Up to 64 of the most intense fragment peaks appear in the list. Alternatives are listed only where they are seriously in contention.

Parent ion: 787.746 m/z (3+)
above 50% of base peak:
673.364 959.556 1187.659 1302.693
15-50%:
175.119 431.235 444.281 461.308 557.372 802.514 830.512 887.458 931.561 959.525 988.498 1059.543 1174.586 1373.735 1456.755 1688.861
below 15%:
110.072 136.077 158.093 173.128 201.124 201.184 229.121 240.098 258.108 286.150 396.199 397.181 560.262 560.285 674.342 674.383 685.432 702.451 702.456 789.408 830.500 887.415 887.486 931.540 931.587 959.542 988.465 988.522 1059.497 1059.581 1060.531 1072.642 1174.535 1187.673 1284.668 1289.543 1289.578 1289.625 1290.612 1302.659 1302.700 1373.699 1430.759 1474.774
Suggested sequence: [iTRAQ8plex]-RLQQELDDATVDLEQQR
Posterior probability: 99%
Also possible: n/a
PTMs: an iTRAQ 8-plex tag on the N-terminus
Molecular formula: C91[13C]7H165N30[15N]O36
Share of listed intensity explained: 67%
Backbone bonds with an ion: 13 of 16
Organism: Felis catus
Measured neutral mass: 2360.216 Da
Peak identities: 158.093 is y1-NH3 | 173.128 is internal TV-CO | 175.119 is y1 | 201.124 is internal TV | 240.098 is internal QE-H2O | 258.108 is internal QE | 286.150 is y2-NH3 | 431.235 is y3 | 461.308 is b1 | 557.372 is b2-NH3 | 560.285 is y4 | 673.364 is y5 | 685.432 is b3-NH3 | 702.456 is b3 | 802.514 is a4 | 830.512 is b4 | 887.458 is y7 | 931.561 is a5 | 959.556 is b5 | 988.498 is y8 | 1059.543 is y9 | 1072.642 is b6 | 1174.586 is y10 | 1187.673 is b7 | 1284.668 is b8-H2O | 1289.578 is y11 | 1302.693 is b8 | 1373.735 is b9 | 1456.755 is b10-H2O | 1474.774 is b10 | 1688.861 is b12

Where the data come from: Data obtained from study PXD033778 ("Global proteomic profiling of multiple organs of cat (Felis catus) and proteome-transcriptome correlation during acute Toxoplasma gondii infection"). The sample is from Felis catus. The sample: time: 7 days post-infection. Peptides were produced with trypsin as the protease. What were the spectra measured on? TripleTOF 5600.